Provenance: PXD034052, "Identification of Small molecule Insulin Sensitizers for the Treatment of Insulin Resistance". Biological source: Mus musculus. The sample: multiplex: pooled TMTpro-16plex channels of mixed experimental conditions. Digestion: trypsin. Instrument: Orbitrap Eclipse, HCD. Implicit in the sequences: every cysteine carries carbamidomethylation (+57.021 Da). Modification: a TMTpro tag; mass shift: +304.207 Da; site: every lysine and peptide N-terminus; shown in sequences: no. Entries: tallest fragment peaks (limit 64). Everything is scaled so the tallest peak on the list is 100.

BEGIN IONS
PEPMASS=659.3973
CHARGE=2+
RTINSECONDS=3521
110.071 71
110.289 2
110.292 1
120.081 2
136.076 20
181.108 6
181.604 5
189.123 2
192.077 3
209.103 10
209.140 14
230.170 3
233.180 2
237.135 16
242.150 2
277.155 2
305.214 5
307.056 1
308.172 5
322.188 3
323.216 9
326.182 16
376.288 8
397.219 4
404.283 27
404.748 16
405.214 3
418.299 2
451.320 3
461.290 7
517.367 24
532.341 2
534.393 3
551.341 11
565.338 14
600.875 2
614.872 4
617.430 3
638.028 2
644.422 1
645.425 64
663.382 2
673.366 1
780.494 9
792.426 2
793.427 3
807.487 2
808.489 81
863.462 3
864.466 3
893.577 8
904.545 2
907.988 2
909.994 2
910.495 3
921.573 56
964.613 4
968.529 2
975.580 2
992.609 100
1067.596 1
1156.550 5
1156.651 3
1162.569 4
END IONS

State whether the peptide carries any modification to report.
No, nothing to report.

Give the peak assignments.
110.07 → H immonium
136.08 → Y immonium
181.11 → internal AH-28
189.12 → y2
209.10 → internal AH
209.14 → internal HV-28
237.14 → internal HV
242.15 → internal IQ
277.16 → internal YL
305.21 → intact tag
308.17 → y3-18
322.19 → internal LAH
326.18 → y3
376.29 → a1
397.22 → y4
404.28 → b1
405.21 → internal IQY
517.37 → b2
565.34 → b7(2+)
614.87 → b8(2+)
617.43 → a3
645.43 → b3
673.37 → y6
780.49 → a4
808.49 → b4
893.58 → a5
904.55 → b5-17
921.57 → b5
964.61 → a6
975.58 → b6-17
992.61 → b6

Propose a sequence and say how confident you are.
* VIQYLAHVA | 99%

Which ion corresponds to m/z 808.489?
m/z 808.489 is labelled b4, which refers to the first 4 residues (VIQY), charge 1+.